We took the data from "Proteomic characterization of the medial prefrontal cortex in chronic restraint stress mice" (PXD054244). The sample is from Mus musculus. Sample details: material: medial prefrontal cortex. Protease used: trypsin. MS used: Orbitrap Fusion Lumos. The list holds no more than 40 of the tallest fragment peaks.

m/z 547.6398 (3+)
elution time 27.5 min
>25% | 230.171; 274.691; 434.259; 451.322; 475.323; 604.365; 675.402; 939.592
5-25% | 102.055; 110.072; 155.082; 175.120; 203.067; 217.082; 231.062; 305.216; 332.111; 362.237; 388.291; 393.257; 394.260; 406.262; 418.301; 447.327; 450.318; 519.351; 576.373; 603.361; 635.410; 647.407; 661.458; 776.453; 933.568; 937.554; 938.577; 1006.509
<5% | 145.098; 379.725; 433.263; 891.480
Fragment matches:
imm E: 102.055
internal DS: 203.067
internal TD: 217.082
internal DD: 231.062
y2++: 274.691
whole tag: 305.216
internal TDD: 332.111
b1: 362.237
a2: 447.327
y1: 451.322
b2: 475.323
a3: 576.373
b3: 604.365
y3: 635.410
a4: 647.407
b4: 675.402
b5: 776.453
b6: 891.480
b7: 1006.509
Suggested sequence: [+304.2071]-GLEATDDSPK[+304.2071] - 0.99
Molecular formula: C58[13C]14H119N13[15N]4O25; Error: +3.7 ppm; Backbone bonds with an ion: 9 of 9; Source protein: Alanine--tRNA ligase, cytoplasmic (Aars1, Q8BGQ7); Organism: Mus musculus; Measured neutral mass: 1639.898 Da; Order taken from the database: none